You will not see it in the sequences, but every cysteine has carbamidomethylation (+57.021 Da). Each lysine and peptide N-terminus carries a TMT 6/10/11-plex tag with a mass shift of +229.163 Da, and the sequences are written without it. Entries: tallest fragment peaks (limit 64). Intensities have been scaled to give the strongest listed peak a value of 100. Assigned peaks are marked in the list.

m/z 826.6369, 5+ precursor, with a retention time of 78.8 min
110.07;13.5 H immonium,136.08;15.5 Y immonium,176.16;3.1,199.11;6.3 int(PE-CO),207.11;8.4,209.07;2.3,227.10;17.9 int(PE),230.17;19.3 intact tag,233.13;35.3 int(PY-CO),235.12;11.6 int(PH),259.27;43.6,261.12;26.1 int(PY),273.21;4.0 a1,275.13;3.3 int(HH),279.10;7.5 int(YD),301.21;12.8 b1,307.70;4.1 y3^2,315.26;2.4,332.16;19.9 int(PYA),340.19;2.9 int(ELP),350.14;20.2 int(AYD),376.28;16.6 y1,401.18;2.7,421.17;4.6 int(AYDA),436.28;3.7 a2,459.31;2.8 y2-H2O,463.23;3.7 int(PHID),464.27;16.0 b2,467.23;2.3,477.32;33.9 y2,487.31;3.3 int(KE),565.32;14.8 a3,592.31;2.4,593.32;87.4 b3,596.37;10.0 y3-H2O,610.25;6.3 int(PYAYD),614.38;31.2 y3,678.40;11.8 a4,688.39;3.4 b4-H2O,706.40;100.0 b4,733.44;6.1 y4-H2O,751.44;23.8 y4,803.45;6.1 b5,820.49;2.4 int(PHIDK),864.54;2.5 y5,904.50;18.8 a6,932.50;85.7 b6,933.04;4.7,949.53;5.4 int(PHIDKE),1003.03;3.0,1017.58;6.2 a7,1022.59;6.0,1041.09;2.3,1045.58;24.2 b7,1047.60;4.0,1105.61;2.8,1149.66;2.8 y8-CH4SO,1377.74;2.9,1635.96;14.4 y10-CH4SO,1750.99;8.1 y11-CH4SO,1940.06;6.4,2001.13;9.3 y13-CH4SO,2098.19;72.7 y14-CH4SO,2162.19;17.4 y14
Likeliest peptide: AYELPELPYAYDALEPHIDKETM(+15.99)TIHHTK
Estimated probability: 90%
Matched intensity: 90% | Bond coverage: 13 of 28 | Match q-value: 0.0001 | Protein match: Superoxide dismutase [Mn] (sodA, P54375) | Protein positions: 2-30 | Neutral mass: 4128.148 Da | Order not shown by the fragments: P8-E15, P16-T24

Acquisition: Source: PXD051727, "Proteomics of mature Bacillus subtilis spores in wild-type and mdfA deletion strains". Species: Bacillus subtilis PY79. Sample details: strain: PY79; material: mature spores; extract: high pH reversed-phase peptide fraction; fraction: 4. For digestion, trypsin was used. The instrument in this experiment was Orbitrap Fusion.